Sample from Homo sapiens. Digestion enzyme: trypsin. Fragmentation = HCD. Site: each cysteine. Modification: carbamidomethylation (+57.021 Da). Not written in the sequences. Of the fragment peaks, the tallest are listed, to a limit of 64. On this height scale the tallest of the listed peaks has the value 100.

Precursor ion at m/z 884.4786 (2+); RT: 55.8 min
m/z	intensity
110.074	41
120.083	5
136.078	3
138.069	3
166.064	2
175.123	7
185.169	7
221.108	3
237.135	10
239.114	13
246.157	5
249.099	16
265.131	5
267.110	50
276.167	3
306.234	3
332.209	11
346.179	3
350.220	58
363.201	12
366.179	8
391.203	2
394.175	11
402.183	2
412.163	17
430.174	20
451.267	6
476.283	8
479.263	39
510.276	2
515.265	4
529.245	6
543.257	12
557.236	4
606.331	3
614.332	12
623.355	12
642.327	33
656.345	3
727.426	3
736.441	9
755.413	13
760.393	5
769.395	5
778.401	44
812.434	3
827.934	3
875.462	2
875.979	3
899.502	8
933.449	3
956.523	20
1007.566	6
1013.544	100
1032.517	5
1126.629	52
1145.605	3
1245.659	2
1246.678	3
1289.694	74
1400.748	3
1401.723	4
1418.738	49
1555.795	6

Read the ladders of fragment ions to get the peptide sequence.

The 2+ precursor ion, m/z 884.4786, has neutral mass 1766.943 Da.

y series, read from the C-terminus, starting from water plus a proton (19.018):
y2 276.167: +257.149 = a gap (could be E + K, or R + T, in either order)
y3 363.201: +87.034 = S
y4 476.283: +113.082 = L/I
y5 623.355: +147.072 = F
y6 736.441: +113.086 = L/I
y7 899.502: +163.061 = Y
y8 956.523: +57.021 = G
y9 1013.544: +57.021 = G
y10 1126.629: +113.085 = L/I
y11 1289.694: +163.065 = Y
y12 1418.738: +129.044 = E
y13 1555.795: +137.057 = H
From the last y ion up to MH+: 212.15 = a gap (could be L/I + V, in either order)

The b-ion series, read from the N-terminus, with a start of 1.007 (one proton):
b? 350.220: +349.213 = an unresolved gap
b? 479.263: +129.043 = E
b? 642.327: +163.064 = Y
b? 755.413: +113.086 = L/I
b? 812.434: +57.021 = G
b? 1032.517: +220.083 = a gap (could be G + Y, in either order)
b? 1145.605: +113.088 = L/I

Putting the steps together: [212.15]HEYLGGYLFLS[257.149]. This is not a full sequence. Leu and Ile weigh the same, so both are written L.

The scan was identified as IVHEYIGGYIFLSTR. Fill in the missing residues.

Gap 212.15 -> IV (212.152)
Gap 257.149 -> TR (257.149)
Calculated mass 1766.936 Da; observed 1766.943 Da.

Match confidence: 99%
Assignments:
y2 +TR	276.167
y3 +S	363.201
y4 +L	476.283
y5 +F	623.355
y6 +I	736.441
y7 +Y	899.502
y8 +G	956.523
y9 +G	1013.544
y10 +I	1126.629
y11 +Y	1289.694
y12 +E	1418.738
y13 +H	1555.795
y13^2+	778.401
y14^2+ +V	827.934
b3 +IVH	350.220
b4 +E	479.263
b5 +Y	642.327
b6 +I	755.413
b7 +G	812.434
b9 +GY	1032.517
b10 +I	1145.605
y5-NH3	606.331
y13-H2O^2+	769.395
b3-H2O	332.209
a4	451.267
a5	614.332
int. VH	237.135
int. HE-CO	239.114
int. HE-H2O	249.099
int. HE	267.110
int. VHE	366.179
int. HEY-H2O	412.163
int. HEY	430.174
int. VHEY	529.245
int. HEYI	543.257
imm(H)	110.074
imm(F)	120.083
imm(Y)	136.078